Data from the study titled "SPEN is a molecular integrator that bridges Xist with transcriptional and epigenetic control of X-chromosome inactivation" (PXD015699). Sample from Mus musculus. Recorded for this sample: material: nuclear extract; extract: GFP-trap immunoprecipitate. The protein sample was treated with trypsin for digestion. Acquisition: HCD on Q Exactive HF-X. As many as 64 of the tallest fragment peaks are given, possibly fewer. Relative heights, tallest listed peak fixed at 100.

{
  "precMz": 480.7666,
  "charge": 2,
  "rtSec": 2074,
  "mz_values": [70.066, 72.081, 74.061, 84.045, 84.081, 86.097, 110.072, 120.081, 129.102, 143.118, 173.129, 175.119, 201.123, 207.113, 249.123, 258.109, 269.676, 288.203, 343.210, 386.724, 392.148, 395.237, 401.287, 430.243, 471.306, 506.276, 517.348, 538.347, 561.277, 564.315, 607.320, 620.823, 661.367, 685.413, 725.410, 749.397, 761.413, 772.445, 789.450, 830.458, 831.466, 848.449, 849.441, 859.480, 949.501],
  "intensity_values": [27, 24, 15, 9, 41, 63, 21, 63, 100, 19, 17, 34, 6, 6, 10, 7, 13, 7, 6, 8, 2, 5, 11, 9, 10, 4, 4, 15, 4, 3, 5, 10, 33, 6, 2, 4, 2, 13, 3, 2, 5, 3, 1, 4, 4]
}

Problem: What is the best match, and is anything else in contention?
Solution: TSSFHLLR, probability 0.99

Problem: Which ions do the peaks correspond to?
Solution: 74.06 a1; 86.10 immonium L/I; 110.07 immonium H; 120.08 immonium F; 175.12 y1; 258.11 b3-H2O; 269.68 y4²⁺; 288.20 y2; 343.21 y5²⁺; 386.72 y6²⁺; 401.29 y3; 430.24 y7²⁺; 538.35 y4; 685.41 y5; 772.45 y6; 859.48 y7

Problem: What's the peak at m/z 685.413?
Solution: m/z 685.413 represents y5, namely the last 5 residues (FHLLR), charge 1+.

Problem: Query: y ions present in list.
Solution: y1, y2, y3, y4, y5, y6 and y7.

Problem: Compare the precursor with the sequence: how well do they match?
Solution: Error in ppm: -0.2 (calculated m/z 480.7667).

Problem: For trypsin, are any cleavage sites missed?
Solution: No.